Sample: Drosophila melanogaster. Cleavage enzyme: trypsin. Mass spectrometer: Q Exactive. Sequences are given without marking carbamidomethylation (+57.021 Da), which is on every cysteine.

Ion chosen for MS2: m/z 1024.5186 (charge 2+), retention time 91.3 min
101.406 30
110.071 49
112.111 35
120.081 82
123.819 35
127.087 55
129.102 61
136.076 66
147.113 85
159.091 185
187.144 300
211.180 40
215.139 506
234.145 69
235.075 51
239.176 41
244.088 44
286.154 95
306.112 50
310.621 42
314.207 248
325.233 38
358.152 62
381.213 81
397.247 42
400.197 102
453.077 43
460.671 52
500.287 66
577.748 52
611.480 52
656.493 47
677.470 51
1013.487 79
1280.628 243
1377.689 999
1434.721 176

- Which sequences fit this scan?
  TIVWNGPPGLFENELFSK - good, 90%

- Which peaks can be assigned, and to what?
  147.11 -> y1 | 234.15 -> y2 | 381.21 -> y3 | 1013.49 -> y8 | 1377.69 -> y12 | 1434.72 -> y13 | 215.14 -> b2 | 314.21 -> b3 | 500.29 -> b4 | 129.10 -> y1-H2O | 187.14 -> a2 | 286.15 -> int VW | 358.15 -> int WNG | 400.20 -> int VWN | 120.08 -> immonium F | 159.09 -> immonium W

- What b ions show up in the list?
  b2, b3 and b4.